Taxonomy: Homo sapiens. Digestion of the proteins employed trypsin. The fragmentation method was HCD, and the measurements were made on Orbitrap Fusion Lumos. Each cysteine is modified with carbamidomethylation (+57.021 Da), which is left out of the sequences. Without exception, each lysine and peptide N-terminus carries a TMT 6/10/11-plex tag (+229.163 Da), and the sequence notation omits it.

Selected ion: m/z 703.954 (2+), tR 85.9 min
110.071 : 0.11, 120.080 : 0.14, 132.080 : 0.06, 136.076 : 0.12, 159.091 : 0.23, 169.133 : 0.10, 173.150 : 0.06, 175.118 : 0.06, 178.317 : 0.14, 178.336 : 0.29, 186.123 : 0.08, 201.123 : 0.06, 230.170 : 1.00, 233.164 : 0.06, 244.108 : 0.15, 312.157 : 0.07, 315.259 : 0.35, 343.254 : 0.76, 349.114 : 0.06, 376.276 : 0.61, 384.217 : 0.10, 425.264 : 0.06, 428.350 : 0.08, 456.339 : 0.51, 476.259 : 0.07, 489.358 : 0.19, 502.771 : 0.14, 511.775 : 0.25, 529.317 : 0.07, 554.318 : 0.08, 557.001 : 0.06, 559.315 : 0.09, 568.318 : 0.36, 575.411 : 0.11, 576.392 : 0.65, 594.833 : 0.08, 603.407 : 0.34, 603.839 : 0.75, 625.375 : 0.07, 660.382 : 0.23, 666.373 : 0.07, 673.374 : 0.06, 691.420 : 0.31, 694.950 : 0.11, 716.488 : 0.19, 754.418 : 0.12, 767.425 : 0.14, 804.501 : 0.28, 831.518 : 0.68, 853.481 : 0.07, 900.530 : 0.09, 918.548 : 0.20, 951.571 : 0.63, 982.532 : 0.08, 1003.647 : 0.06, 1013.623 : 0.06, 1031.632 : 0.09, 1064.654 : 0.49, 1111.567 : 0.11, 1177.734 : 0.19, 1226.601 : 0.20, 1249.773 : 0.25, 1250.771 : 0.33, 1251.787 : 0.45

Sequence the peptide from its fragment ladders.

Converting the precursor at m/z 703.954 (2+) to neutral mass gives 1405.893 Da.

For the y series, read from the C-terminus and start from water plus a proton (19.018):
y1 376.276: +357.258 = K(+229.16)
y2 489.358: +113.082 = L/I
y3 576.392: +87.034 = S
y4 691.420: +115.028 = D
y5 804.501: +113.081 = L/I
y6 951.571: +147.070 = F
y7 1064.654: +113.083 = L/I
Delta mass, final y ion to intact peptide (MH+): 342.25 = L/I with the terminal +229.16

b ladder, starting at 1.007 for a proton, read from the N-terminus:
b1 343.254: +342.247 = L/I with the terminal +229.16
b2 456.339: +113.085 = L/I
b3 603.407: +147.068 = F
b4 716.488: +113.081 = L/I
b5 831.518: +115.030 = D
b6 918.548: +87.030 = S
b7 1031.632: +113.084 = L/I
Last b ion to MH+ minus water: 357.26 = K(+229.16)

The peptide assignment is LIFLDSIK, for which the calculated mass is 1405.895 Da. Note that the steps do not separate L from I.

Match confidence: firm
Ion assignments:
| m/z | ion |
|---|---|
| 120.08 | F immonium |
| 201.12 | int(SI) |
| 230.17 | tag ion |
| 315.26 | a1 |
| 343.25 | b1 |
| 376.28 | y1 |
| 456.34 | b2 |
| 489.36 | y2 |
| 575.41 | a3 |
| 576.39 | y3 |
| 603.41 | b3 |
| 691.42 | y4 |
| 694.95 | prec-H2O++ |
| 716.49 | b4 |
| 804.50 | y5 |
| 831.52 | b5 |
| 918.55 | b6 |
| 951.57 | y6 |
| 1013.62 | b7-H2O |
| 1031.63 | b7 |
| 1064.65 | y7 |